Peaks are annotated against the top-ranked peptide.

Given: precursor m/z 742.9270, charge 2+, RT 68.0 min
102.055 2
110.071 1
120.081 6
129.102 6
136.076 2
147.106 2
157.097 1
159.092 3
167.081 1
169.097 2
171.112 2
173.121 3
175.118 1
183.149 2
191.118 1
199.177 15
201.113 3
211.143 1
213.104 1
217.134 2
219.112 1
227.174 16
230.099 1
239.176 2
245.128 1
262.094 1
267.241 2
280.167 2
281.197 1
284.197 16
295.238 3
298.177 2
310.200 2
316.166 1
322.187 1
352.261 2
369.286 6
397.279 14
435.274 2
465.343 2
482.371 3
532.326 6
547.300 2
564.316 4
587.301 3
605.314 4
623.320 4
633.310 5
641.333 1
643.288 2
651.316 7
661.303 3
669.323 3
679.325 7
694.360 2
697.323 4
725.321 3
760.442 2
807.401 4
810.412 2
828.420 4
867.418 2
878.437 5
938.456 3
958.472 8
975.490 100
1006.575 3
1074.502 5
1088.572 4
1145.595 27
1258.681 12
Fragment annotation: [(322.187, "y2 +RF"), (435.274, "y3 +L"), (564.316, "y4 +E"), (807.401, "y6 +QD"), (878.437, "y7 +A"), (975.490, "y8 +P"), (1088.572, "y9 +L"), (1145.595, "y10 +G"), (1258.681, "y11 +I"), (227.174, "b2 +LL"), (397.279, "b4 +IG"), (958.472, "y8-NH3"), (369.286, "a4"), (169.097, "int. PA"), (171.112, "int. IG"), (183.149, "int. LP-CO"), (211.143, "int. LP"), (284.197, "int. LIG"), (102.055, "imm E"), (120.081, "imm F")]
Possible sequences:
1. LLIGLPAQDELRF (99%)
Calculated mass: 1483.8399 Da | Matched intensity: 61% | Bonds covered: 9 of 12 | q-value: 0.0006 | Termini: one end was not made by the enzyme | Order taken from the database: Q8-D9, R12-F13

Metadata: Protease: trypsin.